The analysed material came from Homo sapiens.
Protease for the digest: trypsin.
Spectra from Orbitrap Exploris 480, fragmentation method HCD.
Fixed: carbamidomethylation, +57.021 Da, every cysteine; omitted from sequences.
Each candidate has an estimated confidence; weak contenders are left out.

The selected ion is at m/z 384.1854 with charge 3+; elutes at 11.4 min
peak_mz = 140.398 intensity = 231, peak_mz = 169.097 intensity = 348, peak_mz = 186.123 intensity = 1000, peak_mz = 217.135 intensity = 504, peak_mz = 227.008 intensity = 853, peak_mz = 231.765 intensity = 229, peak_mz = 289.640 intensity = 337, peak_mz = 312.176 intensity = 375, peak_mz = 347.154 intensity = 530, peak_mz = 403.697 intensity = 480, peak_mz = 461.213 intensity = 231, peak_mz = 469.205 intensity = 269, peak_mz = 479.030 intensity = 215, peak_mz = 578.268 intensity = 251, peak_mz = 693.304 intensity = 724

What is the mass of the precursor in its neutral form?
The value is 1149.534 Da, the product of (m/z − 1.00728) and 3.

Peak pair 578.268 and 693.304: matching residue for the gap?
Difference 115.036, in line with aspartate (D) (residue mass 115.027).

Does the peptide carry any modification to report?
No, none.

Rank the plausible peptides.
NVMIDHEHR [0.99]

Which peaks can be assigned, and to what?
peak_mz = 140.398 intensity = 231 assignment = unknown, peak_mz = 169.097 intensity = 348 assignment = unknown, peak_mz = 186.123 intensity = 1000 assignment = a2, peak_mz = 217.135 intensity = 504 assignment = unknown, peak_mz = 227.008 intensity = 853 assignment = unknown, peak_mz = 231.765 intensity = 229 assignment = unknown, peak_mz = 289.640 intensity = 337 assignment = y4^2, peak_mz = 312.176 intensity = 375 assignment = y2, peak_mz = 347.154 intensity = 530 assignment = y5^2, peak_mz = 403.697 intensity = 480 assignment = y6^2, peak_mz = 461.213 intensity = 231 assignment = unknown, peak_mz = 469.205 intensity = 269 assignment = unknown, peak_mz = 479.030 intensity = 215 assignment = unknown, peak_mz = 578.268 intensity = 251 assignment = y4, peak_mz = 693.304 intensity = 724 assignment = y5

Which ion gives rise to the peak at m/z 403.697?
The ion y6^2 gives the peak at m/z 403.697; it corresponds to the last 6 residues (IDHEHR), charge 2+.

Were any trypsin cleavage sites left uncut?
No.

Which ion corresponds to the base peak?
The signal at m/z 186.123 is annotated a2: the first 2 residues (NV), charge 1+, minus CO.